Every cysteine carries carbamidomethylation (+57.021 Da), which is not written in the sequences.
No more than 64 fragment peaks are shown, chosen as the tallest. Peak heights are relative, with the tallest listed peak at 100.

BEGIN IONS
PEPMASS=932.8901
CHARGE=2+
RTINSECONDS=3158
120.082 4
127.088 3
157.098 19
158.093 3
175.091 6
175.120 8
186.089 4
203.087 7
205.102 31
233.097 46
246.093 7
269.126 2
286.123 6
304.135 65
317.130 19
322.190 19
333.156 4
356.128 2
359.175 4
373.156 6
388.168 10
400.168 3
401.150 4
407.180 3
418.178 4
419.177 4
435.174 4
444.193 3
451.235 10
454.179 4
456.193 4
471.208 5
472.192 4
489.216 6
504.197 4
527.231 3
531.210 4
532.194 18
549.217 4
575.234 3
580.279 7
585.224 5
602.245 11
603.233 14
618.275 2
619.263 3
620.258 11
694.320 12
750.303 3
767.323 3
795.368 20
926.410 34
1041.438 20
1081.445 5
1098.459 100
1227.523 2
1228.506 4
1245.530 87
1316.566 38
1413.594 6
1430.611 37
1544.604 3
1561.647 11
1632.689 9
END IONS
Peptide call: TMAMNAFGDMTNEEFR
Confidence: 99%
Molecular formula: C77H117N21O27S3
Monoisotopic mass: 1863.7590 Da
Error: +3.6 ppm
Bonds covered: 14 of 15
Protein: Cathepsin L2 (CTSV, O60911)
Residues: 74-89
Observed mass: 1863.766 Da
Order taken from the database: T1-M2
Peak labels:
175.120	y1 +R
322.190	y2 +F
451.235	y3 +E
580.279	y4 +E
694.320	y5 +N
795.368	y6 +T
926.410	y7 +M
1041.438	y8 +D
1098.459	y9 +G
1245.530	y10 +F
1316.566	y11 +A
1430.611	y12 +N
1561.647	y13 +M
1632.689	y14 +A
233.097	b2 +TM
304.135	b3 +A
435.174	b4 +M
549.217	b5 +N
620.258	b6 +A
767.323	b7 +F
158.093	y1-NH3
1227.523	y10-H2O
1228.506	y10-NH3
1413.594	y12-NH3
286.123	b3-H2O
531.210	b5-H2O
532.194	b5-NH3
602.245	b6-H2O
603.233	b6-NH3
750.303	b7-NH3
205.102	a2
407.180	a4
175.091	MA-CO internal
186.089	NA internal
203.087	MA internal
246.093	MN internal
317.130	AMN internal
333.156	NAF internal
388.168	AMNA internal
120.082	F immonium

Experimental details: Derived from Homo sapiens. Fragmentation: HCD.